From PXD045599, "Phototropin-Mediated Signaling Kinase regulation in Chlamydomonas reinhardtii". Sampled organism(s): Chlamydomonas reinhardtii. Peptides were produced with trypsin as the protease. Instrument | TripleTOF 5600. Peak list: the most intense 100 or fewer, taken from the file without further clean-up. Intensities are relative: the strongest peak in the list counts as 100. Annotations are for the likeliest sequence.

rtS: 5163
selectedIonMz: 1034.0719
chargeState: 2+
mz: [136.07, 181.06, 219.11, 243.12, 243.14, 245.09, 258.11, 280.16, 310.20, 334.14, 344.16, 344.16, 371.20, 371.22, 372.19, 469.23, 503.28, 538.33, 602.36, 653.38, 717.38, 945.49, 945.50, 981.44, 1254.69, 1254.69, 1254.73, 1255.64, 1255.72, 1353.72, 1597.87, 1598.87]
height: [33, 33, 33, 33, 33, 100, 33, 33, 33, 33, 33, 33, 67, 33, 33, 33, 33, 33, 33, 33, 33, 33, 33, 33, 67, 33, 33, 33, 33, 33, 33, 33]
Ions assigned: y6 at 602.36, y7 +D at 717.38, y9 +LD at 945.49, y12 +PLV at 1254.69, y15 +PM(+15.99)V at 1597.87, b2 +IE at 243.14, b3 +Q at 371.20, internal VPM(+15.99) at 344.16, internal PLVLD at 538.33, y15 isotope at 1598.87
Putative IDs: {"IEQVPM(+15.99)VPLVLDDAVEGVK": "90%"}
Mods: oxidation on M6 | Theoretical neutral mass: 2066.0969 Da | Matched intensity: 31% | Bonds covered: 7 of 18 | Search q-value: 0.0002 | Organism: Chlamydomonas reinhardtii | Neutral mass: 2066.129 Da